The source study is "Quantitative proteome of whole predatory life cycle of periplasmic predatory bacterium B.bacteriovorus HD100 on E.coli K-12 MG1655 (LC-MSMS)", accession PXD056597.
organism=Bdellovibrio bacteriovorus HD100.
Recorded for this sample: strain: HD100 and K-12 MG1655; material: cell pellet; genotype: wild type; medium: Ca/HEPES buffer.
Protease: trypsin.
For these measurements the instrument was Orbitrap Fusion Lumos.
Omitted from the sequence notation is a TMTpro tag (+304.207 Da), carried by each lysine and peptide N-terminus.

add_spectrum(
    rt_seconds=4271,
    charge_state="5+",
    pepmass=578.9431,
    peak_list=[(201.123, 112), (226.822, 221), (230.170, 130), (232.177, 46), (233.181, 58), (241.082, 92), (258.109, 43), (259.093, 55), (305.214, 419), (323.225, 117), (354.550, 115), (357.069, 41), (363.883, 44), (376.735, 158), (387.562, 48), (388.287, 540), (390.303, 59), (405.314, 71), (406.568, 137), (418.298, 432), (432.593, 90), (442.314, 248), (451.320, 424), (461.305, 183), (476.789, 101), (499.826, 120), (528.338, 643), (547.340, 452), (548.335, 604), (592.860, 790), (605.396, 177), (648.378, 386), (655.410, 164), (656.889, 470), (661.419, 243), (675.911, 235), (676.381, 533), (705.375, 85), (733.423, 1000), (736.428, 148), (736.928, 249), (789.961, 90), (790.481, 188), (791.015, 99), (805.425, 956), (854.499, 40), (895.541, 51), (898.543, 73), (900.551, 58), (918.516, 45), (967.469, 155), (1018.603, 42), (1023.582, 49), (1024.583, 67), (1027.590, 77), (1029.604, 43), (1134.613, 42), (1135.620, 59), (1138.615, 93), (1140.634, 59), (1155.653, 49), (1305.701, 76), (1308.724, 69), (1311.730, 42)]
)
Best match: LEEEIKDLQEGDKK
How sure: very strong, 99%
PTMs: only the fixed ones
Elemental formula: C103[13C]28H220N22[15N]8O40
Monoisotopic mass: 2889.6805 Da
Mass error: -0.5 ppm
Bonds covered: 13 of 13
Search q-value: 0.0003
Neutral mass: 2889.679 Da
Ion assignments:
- y_1, 451.320
- y_2^2+, 442.314
- y_3^2+, 499.826
- y_4^2+, 528.338
- y_5^2+, 592.860
- y_6^2+, 656.889
- b_1, 418.298
- b_2, 547.340
- b_3, 676.381
- b_4, 805.425
- b_5, 918.516
- b_6^2+, 675.911
- b_7^2+, 733.423
- b_8^2+, 789.961
- a_1, 390.303
- int. EE-H2O, 241.082
- int. QE, 258.109
- int. EE, 259.093
- int. KD, 548.335
- int. IKD, 661.419
- whole tag, 305.214